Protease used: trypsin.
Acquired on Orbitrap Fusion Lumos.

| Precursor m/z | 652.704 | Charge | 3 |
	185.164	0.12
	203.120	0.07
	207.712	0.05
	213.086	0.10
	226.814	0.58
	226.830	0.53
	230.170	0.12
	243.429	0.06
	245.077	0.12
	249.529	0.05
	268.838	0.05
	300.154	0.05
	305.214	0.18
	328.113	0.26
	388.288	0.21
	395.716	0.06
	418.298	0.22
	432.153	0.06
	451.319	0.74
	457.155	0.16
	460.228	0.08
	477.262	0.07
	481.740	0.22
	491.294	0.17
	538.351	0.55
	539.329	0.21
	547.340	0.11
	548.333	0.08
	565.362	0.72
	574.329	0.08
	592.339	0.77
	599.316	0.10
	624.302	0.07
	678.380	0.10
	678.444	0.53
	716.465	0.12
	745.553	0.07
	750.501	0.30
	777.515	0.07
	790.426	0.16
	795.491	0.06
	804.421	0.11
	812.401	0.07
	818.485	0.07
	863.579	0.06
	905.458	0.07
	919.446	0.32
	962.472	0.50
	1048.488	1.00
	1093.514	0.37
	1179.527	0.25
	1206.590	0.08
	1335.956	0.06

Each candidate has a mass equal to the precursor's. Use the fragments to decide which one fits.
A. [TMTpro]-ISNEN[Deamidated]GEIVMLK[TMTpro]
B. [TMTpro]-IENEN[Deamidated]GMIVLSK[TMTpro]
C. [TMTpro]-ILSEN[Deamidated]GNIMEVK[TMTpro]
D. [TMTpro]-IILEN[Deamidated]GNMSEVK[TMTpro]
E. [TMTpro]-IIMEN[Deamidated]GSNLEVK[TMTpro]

Option B: [TMTpro]-IENEN[Deamidated]GMIVLSK[TMTpro]. Matched b and y ions per candidate: 3 for A, 11 for B, 2 for C, 2 for D and 2 for E.

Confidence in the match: near certain, 99%
Peak labels: 305.214 [tag ion], 418.298 [b1+], 451.319 [y1+], 538.351 [y2+], 547.340 [b2+], 750.501 [y4+], 790.426 [b4+], 863.579 [y5+], 905.458 [b5+], 962.472 [b6+], 1093.514 [b7+], 1206.590 [b8+]